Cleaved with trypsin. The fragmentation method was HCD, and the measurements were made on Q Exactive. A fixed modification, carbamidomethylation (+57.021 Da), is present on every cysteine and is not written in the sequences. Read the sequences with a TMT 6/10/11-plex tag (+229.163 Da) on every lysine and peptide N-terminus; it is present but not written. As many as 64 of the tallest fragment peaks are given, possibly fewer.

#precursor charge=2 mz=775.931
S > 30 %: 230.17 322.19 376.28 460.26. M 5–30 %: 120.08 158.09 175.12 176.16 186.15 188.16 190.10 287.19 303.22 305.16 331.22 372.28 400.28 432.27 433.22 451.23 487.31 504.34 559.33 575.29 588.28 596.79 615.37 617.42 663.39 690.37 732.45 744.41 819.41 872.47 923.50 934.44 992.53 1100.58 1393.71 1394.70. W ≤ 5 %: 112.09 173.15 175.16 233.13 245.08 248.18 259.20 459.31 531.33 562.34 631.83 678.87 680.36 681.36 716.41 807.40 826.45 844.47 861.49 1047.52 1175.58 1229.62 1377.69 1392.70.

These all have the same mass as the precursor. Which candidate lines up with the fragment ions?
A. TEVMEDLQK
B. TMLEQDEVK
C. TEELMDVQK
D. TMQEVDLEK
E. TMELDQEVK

Choice A (TEVMEDLQK).

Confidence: 0.99
Assignments:
cleaved tag 230.17
a1 303.22
b1 331.22
y1 376.28
a2 432.27
b2 460.26
y2-17 487.31
y2 504.34
a3 531.33
b3 559.33
y3 617.42
b4 690.37
y4 732.45
b5 819.41
y5 861.49
b6 934.44
y6 992.53
b7 1047.52
b8 1175.58